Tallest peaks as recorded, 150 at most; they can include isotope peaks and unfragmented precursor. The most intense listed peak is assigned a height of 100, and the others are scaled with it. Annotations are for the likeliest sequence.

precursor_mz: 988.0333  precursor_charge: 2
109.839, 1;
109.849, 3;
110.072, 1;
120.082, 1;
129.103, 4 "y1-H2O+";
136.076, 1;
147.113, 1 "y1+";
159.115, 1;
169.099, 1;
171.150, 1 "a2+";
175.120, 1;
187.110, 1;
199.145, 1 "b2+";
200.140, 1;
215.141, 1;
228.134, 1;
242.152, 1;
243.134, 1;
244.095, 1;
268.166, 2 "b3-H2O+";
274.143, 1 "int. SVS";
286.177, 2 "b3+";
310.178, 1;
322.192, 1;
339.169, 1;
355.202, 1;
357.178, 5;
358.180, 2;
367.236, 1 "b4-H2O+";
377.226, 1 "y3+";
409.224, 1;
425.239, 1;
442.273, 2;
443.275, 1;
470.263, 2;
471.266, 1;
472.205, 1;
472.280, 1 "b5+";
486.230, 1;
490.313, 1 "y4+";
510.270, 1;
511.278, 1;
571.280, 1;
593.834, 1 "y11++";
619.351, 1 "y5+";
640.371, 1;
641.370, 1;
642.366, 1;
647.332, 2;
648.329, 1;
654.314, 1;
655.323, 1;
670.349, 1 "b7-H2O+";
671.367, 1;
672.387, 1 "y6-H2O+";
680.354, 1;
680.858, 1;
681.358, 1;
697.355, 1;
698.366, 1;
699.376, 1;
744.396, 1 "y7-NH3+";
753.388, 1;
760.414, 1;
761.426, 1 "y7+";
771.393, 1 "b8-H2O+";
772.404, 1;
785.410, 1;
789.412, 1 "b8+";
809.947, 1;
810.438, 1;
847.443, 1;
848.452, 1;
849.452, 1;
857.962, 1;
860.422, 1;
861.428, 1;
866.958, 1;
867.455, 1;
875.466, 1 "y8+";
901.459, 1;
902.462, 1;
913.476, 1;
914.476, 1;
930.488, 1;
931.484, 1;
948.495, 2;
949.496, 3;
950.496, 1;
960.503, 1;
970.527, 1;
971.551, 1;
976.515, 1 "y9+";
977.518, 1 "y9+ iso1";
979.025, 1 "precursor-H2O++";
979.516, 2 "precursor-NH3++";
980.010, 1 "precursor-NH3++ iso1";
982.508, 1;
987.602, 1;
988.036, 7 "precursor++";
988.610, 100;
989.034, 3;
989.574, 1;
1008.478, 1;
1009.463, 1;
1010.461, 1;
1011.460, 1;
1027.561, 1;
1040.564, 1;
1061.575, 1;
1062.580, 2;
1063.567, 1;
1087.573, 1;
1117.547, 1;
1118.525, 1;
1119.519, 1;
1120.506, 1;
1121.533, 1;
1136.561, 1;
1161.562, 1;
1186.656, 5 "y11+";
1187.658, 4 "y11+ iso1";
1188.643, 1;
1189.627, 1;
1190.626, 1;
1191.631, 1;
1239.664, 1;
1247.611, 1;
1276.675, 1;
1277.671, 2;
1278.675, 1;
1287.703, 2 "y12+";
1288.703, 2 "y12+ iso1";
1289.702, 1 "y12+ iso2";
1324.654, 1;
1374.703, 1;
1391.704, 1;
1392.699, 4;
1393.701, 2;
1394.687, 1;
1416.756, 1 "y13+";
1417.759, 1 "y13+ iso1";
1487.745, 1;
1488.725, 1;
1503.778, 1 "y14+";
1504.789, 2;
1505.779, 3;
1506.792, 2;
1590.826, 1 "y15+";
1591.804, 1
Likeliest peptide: VVSVSSETPITNAAEIMVK
Certainty: almost certain, 99%
Chemical formula: C85H147N21O30S; Error: +9.0 ppm; Matched intensity: 19%; Backbone bonds with an ion: 14 of 18; Protein's organism: Methanococcus maripaludis; Measured neutral mass: 1974.052 Da

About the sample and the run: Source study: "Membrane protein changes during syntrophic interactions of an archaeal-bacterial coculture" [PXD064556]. The study's record names Nitratidesulfovibrio vulgaris str. Hildenborough and Methanococcus maripaludis S2. Conditions of this sample: material: whole cells; medium: CCMA medium, anaerobic, 37 °C; time: stationary phase. Peptides were produced with trypsin as the protease. Instrument used: Orbitrap Exploris 480. Fragmentation used: HCD.